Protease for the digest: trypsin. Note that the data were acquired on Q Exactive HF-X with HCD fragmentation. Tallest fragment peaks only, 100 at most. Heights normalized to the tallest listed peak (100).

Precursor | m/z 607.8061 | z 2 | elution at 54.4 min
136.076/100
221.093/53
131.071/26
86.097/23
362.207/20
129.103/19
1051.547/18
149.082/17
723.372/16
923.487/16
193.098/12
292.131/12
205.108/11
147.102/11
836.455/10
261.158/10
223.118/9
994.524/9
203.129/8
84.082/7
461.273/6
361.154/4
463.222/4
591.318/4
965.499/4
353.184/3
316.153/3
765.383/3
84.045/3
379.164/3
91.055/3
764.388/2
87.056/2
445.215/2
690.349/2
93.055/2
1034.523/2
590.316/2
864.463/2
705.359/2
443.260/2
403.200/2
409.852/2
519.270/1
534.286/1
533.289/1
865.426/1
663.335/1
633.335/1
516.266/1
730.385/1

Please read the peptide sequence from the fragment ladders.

The precursor is at m/z 607.8061, its charge is 2+, and its neutral mass is 1213.598 Da.

y series from the C-terminal end, starting value H2O + H+ (19.018):
y2 261.158: +242.140 = possibly E + L/I, or K + N
y3 362.207: +101.049 = T
y4 461.273: +99.066 = V
y6 723.372: +262.099 = possibly D + F, or M + M
y7 836.455: +113.083 = L/I
y8 923.487: +87.032 = S
y9 994.524: +71.037 = A
y10 1051.547: +57.023 = G
Gap from the last y ion to MH+: 163.06 = Y

Reading from the N-terminal end, the b series starts at a proton (1.007):
b2 221.093: +220.086 = possibly G + Y
b3 292.131: +71.038 = A
b4 379.164: +87.033 = S

Result: YGASL[gap 262.099]VT[gap 242.140], incomplete where a mass is shown. Each L may be isoleucine.

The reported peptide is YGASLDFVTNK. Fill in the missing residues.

262.099: DF, 262.095 by calculation
242.140: NK, 242.138 by calculation
Total: 1213.598 Da calculated, 1213.598 Da from the precursor.

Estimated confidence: 0.99
Peak assignments:
- 84.082: Imm-K-17
- 86.097: Imm-L/I
- 87.056: Imm-N
- 129.103: y1-18
- 136.076: Imm-Y
- 193.098: a2
- 221.093: b2
- 261.158: y2
- 292.131: b3
- 316.153: internal-SLD
- 353.184: y6-18(2+)
- 361.154: b4-18
- 362.207: y3
- 379.164: b4
- 443.260: y4-18
- 461.273: y4
- 463.222: internal-SLDF
- 591.318: y5-17
- 705.359: y6-18
- 723.372: y6
- 836.455: y7
- 923.487: y8
- 994.524: y9
- 1034.523: y10-17
- 1051.547: y10